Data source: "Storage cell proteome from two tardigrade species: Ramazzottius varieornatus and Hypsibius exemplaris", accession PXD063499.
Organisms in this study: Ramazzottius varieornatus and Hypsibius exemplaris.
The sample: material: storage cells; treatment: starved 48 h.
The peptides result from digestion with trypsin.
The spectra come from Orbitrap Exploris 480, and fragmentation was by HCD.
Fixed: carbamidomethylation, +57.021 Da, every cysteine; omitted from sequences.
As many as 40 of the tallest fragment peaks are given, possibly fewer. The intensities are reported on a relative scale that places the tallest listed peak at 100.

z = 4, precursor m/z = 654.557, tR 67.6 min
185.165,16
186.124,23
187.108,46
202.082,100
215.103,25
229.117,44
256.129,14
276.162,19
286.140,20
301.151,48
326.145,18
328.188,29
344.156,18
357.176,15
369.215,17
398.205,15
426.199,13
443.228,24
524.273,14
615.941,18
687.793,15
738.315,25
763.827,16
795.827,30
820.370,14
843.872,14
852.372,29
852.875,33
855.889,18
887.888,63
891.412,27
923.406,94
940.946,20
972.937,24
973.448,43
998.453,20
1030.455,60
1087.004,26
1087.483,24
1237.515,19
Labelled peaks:
| m/z | ion |
|---|---|
| 524.273 | y4 |
| 1237.515 | y10 |
| 687.793 | y11^2 |
| 738.315 | y12^2 |
| 795.827 | y13^2 |
| 852.372 | y14^2 |
| 887.888 | y15^2 |
| 923.406 | y16^2 |
| 615.941 | y16^3 |
| 972.937 | y17^2 |
| 1030.455 | y18^2 |
| 1087.004 | y19^2 |
| 344.156 | b4 |
| 443.228 | b5 |
| 763.827 | y13-CH4SO^2 |
| 820.370 | y14-CH4SO^2 |
| 855.889 | y15-CH4SO^2 |
| 891.412 | y16-CH4SO^2 |
| 940.946 | y17-CH4SO^2 |
| 998.453 | y18-CH4SO^2 |
| 326.145 | b4-H2O |
| 426.199 | b5-NH3 |
| 973.448 | b19-NH3^2 |
| 187.108 | internal-DV-CO |
| 202.082 | internal-SN |
| 215.103 | internal-DV |
| 229.117 | internal-ID |
| 286.140 | internal-DVA |
| 301.151 | internal-SNV |
| 328.188 | internal-VID |
| 357.176 | internal-DVAA |
| 852.875 | y14^2 13C |
Best candidate: AASNVIDVAALDTHGM(ox)ENHEFTEK [0.99]
Cleavages seen: 12 of 23
Protein's organism: Ramazzottius varieornatus
Order taken from the database: A1-N4, G15-E20, F21-K24